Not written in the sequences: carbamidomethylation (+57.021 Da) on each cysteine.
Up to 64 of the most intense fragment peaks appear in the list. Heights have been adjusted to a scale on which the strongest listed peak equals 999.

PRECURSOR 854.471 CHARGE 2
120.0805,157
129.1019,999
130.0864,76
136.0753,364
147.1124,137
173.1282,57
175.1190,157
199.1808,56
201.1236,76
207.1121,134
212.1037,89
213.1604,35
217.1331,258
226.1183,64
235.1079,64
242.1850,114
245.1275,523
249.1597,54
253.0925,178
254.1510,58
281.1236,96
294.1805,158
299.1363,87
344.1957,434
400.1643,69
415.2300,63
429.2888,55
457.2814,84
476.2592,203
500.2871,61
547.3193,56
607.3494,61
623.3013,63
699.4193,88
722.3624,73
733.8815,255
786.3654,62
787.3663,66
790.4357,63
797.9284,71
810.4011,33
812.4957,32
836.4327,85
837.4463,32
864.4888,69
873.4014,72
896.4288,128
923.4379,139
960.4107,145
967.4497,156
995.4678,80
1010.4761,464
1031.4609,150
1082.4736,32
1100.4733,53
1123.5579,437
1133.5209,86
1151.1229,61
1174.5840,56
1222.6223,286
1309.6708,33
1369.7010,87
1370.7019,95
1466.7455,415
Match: LKPFVISSNDALEFK
Estimated confidence: 99%
Modifications: none; Molecular formula: C80H126N18O23; Calculated mass: 1706.9243 Da; Share of listed intensity explained: 50%; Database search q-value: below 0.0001; Protein match: Histone acetyltransferase type B catalytic subunit (A0A7M7QH56); Species: Nasonia vitripennis; Precursor neutral mass: 1706.927 Da
Peaks accounted for:
120.0805,157 <imm F>
129.1019,999 <y1-H2O>
130.0864,76 <y1-NH3>
136.0753,364 <?>
147.1124,137 <y1>
173.1282,57 <?>
175.1190,157 <?>
199.1808,56 <?>
201.1236,76 <?>
207.1121,134 <?>
212.1037,89 <?>
213.1604,35 <?>
217.1331,258 <?>
226.1183,64 <?>
235.1079,64 <?>
242.1850,114 <b2>
245.1275,523 <?>
249.1597,54 <?>
253.0925,178 <?>
254.1510,58 <?>
281.1236,96 <?>
294.1805,158 <y2>
299.1363,87 <?>
344.1957,434 <int. PFV>
400.1643,69 <?>
415.2300,63 <?>
429.2888,55 <?>
457.2814,84 <int. PFVI>
476.2592,203 <?>
500.2871,61 <?>
547.3193,56 <?>
607.3494,61 <y5>
623.3013,63 <?>
699.4193,88 <?>
722.3624,73 <y6>
733.8815,255 <y13++>
786.3654,62 <?>
787.3663,66 <?>
790.4357,63 <?>
797.9284,71 <y14++>
810.4011,33 <?>
812.4957,32 <?>
836.4327,85 <?>
837.4463,32 <?>
864.4888,69 <?>
873.4014,72 <?>
896.4288,128 <?>
923.4379,139 <y8>
960.4107,145 <?>
967.4497,156 <?>
995.4678,80 <?>
1010.4761,464 <y9>
1031.4609,150 <?>
1082.4736,32 <?>
1100.4733,53 <?>
1123.5579,437 <y10>
1133.5209,86 <?>
1151.1229,61 <?>
1174.5840,56 <?>
1222.6223,286 <y11>
1309.6708,33 <?>
1369.7010,87 <y12>
1370.7019,95 <y12 iso1>
1466.7455,415 <y13>

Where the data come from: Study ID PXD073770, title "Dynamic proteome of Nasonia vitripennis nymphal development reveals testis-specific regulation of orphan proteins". The biological material was derived from Nasonia vitripennis. The digestion used trypsin. Instrument for these spectra: Q Exactive HF.